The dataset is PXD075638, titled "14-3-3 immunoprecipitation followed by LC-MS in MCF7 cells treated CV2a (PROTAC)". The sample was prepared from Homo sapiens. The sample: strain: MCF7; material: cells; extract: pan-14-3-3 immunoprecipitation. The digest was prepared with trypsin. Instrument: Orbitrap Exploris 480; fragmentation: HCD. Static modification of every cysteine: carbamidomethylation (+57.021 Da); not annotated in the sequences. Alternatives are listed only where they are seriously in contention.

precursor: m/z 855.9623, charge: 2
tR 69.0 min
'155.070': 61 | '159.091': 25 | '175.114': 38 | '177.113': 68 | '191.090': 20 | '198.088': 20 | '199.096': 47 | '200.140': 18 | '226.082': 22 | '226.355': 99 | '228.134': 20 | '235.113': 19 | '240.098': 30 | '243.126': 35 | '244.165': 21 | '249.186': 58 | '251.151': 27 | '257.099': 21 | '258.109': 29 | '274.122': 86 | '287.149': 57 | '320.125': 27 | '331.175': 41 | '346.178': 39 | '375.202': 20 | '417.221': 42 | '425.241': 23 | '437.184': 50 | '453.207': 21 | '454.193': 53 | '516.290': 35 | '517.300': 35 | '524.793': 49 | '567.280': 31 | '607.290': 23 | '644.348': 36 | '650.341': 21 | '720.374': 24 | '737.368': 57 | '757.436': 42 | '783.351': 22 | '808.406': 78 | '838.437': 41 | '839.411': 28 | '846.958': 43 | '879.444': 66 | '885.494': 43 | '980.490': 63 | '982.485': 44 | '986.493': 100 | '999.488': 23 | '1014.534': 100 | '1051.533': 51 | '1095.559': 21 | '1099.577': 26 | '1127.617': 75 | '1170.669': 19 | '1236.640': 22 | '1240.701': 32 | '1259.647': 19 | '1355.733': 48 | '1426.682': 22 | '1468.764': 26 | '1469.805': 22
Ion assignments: 417.221 -> y4; 516.290 -> y5 +V; 644.348 -> y6 +Q; 757.436 -> y7 +L; 885.494 -> y8 +Q; 1014.534 -> y9 +E; 1127.617 -> y10 +L; 1240.701 -> y11 +L; 1355.733 -> y12 +D; 226.082 -> b2-NH3; 453.207 -> b4-H2O; 454.193 -> b4-NH3; 567.280 -> b5-NH3; 846.958 -> precursor-H2O^2+
Peptide: QNLDLLEQLQVANGR (very strong)
Molecular formula: C72H123N23O25
Backbone bonds with an ion: 9 of 14
Protein: TBC1 domain family member 1 (TBC1D1, Q86TI0)
Location: 1093-1107
Residues whose order the peaks leave open: Q1-L3, A12-R15
Likely interfering peptide: LCYVALDFEQEM(ox)ATAASSSSLEK (3+), giving 274.122 -> b2; 437.184 -> b3; 607.290 -> b5; 650.341 -> y6; 720.374 -> b6; 737.368 -> y7; 808.406 -> y8; 879.444 -> y9; 980.490 -> y10; 1051.533 -> y11